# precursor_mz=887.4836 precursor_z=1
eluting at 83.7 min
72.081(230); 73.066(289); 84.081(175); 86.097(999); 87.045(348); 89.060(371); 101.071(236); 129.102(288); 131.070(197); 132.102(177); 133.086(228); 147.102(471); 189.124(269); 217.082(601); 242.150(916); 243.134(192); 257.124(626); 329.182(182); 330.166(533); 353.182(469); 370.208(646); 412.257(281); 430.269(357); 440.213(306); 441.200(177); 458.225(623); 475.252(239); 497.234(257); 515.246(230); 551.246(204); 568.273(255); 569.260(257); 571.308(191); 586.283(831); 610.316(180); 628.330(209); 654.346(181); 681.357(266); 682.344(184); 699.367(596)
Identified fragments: y1+ at 132.102; y2+ at 189.124; y4+ at 430.269; b2+ at 217.082; b3+ at 330.166; b4+ at 458.225; b5+ at 586.283; b6+ at 699.367; y4-H2O+ at 412.257; b4-H2O+ at 440.213; b4-NH3+ at 441.200; b5-H2O+ at 568.273; b5-NH3+ at 569.260; b6-H2O+ at 681.357; b6-NH3+ at 682.344; LQ internal at 242.150; EL internal at 243.134; QQ internal at 257.124; LQQ internal at 370.208; Imm-L/I at 86.097; Imm-Q at 101.071
Proposed sequence: SELQQLGL
How sure: weak
Next best: LQESGAIVA [very weak]; LQSEQIGI [very weak]; LESQGALGL [very weak]

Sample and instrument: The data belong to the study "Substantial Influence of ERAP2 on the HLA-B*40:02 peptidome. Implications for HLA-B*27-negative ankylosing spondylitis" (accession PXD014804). The sample derives from Homo sapiens. Experimental condition: strain: HMy2.C1R transfected with HLA-B*40:02; material: B lymphoblastoid cells; extract: HLA class I-bound peptides (W6/32 immunoaffinity, acid elution). No protease step here; the peptides were measured undigested. Note that the data were acquired on Q Exactive with HCD fragmentation.